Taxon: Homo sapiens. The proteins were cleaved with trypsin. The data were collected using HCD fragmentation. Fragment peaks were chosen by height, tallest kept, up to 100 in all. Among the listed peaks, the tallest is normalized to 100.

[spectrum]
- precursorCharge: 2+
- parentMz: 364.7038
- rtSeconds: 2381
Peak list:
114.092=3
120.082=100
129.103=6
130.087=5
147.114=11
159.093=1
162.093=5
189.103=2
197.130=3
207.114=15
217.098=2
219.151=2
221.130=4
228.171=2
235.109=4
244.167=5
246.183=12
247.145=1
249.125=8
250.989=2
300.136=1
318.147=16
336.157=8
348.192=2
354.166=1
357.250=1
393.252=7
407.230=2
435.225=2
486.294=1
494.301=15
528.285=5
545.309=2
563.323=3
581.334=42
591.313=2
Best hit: FSTFVK [0.99]
Modifications: none; Backbone bonds with an ion: 5 of 5; Protein's organism: Homo sapiens; Observed mass: 727.393 Da; Order not fixed by the main ion series: none
What each peak is:
147.114,y1
246.183,y2
393.252,y3
494.301,y4
581.334,y5
235.109,b2
336.157,b3
129.103,y1-H2O
130.087,y1-NH3
228.171,y2-H2O
563.323,y5-H2O
217.098,b2-H2O
318.147,b3-H2O
207.114,a2
219.151,int(FV-CO)
221.130,int(TF-CO)
247.145,int(FV)
249.125,int(TF)
348.192,int(TFV)
435.225,int(STFV)
120.082,immonium F